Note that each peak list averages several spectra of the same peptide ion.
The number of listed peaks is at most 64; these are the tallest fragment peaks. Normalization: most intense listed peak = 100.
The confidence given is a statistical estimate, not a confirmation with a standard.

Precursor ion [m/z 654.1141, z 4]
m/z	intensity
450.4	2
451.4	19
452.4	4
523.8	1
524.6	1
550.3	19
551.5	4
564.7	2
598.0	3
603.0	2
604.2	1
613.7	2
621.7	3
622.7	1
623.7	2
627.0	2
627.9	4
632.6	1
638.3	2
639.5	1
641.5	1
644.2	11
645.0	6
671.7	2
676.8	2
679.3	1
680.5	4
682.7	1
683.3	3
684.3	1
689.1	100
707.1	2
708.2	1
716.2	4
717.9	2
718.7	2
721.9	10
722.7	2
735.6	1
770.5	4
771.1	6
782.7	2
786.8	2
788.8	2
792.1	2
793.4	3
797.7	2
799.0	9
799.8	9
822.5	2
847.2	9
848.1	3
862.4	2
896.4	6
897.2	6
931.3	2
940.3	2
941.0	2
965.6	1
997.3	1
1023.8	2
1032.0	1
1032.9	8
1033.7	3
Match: [iTRAQ8plex]-LRPDIFGTTEEEVSNAVK[iTRAQ8plex] (prob. 99%)
Formula: C101[13C]14H189N29[15N]2O37 | Calculated monoisotopic mass: 2612.4271 Da | Explained intensity: 54% | Backbone bonds with an ion: 8 of 17 | Source protein: Probable splicing factor 3A subunit 1 (At1g14650, Q8RXF1) | Protein positions: 471-488
Labelled peaks:
450.4	2	b5++
451.4	19	y1
452.4	4	y1 13C
523.8	1	unassigned
524.6	1	unassigned
550.3	19	y2
551.5	4	y2 13C
564.7	2	unassigned
598.0	3	unassigned
603.0	2	unassigned
604.2	1	unassigned
613.7	2	unassigned
621.7	3	y3
622.7	1	y3 13C
623.7	2	unassigned
627.0	2	unassigned
627.9	4	unassigned
632.6	1	unassigned
638.3	2	unassigned
639.5	1	unassigned
641.5	1	unassigned
644.2	11	unassigned
645.0	6	unassigned
671.7	2	unassigned
676.8	2	unassigned
679.3	1	unassigned
680.5	4	unassigned
682.7	1	unassigned
683.3	3	unassigned
684.3	1	unassigned
689.1	100	b16+++
707.1	2	unassigned
708.2	1	unassigned
716.2	4	unassigned
717.9	2	b10++
718.7	2	unassigned
721.9	10	unassigned
722.7	2	unassigned
735.6	1	unassigned
770.5	4	unassigned
771.1	6	unassigned
782.7	2	b11++
786.8	2	unassigned
788.8	2	unassigned
792.1	2	unassigned
793.4	3	unassigned
797.7	2	unassigned
799.0	9	unassigned
799.8	9	unassigned
822.5	2	unassigned
847.2	9	b12++
848.1	3	unassigned
862.4	2	unassigned
896.4	6	unassigned
897.2	6	unassigned
931.3	2	unassigned
940.3	2	b14++
941.0	2	unassigned
965.6	1	unassigned
997.3	1	unassigned
1023.8	2	unassigned
1032.0	1	unassigned
1032.9	8	b16++
1033.7	3	unassigned

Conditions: The sample was prepared from Arabidopsis thaliana. Fragmentation | CID. Fragment masses are of low resolution, good to about 0.5 m/z.